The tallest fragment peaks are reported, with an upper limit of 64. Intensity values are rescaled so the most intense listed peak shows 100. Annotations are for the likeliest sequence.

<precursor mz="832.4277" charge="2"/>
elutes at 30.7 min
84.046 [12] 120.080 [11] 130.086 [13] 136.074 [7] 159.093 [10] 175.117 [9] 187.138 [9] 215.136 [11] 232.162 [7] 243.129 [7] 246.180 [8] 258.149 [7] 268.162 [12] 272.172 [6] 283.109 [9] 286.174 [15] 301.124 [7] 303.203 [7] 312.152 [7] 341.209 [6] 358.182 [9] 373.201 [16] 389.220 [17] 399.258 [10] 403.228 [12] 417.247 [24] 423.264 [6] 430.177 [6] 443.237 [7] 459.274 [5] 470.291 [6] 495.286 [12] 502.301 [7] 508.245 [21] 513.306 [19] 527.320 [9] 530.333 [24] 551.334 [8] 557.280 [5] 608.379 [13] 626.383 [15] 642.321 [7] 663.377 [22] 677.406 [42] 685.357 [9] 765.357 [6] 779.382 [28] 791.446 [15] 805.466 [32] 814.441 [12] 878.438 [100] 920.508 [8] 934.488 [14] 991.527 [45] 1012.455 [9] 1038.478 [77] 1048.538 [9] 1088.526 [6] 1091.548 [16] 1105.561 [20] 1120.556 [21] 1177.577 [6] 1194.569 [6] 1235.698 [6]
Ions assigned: y2 at 246.18 | y9 at 1038.48 | y11 at 1194.57 | b3 at 286.17 | b4 at 399.26 | b5 at 470.29 | b6 at 527.32 | b7 at 626.38 | y1-NH3 at 130.09 | b3-H2O at 268.16 | b7-H2O at 608.38 | b10-H2O at 920.51
Putative peptide: AITIAGVPQSVTEC[+47.9847]VK (confidence 0.35)

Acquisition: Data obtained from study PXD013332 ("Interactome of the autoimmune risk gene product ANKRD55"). The material is from Homo sapiens. Experimental condition: strain: HEK293; material: cells; genotype: overexpression of FLAG-ANKRD55 isoform 001; extract: total protein extract, FLAG immunoprecipitate; method: nanoLC-MS/MS, LTQ Orbitrap XL, DDA CID. The proteins underwent trypsin digestion. Which fragmentation method? CID.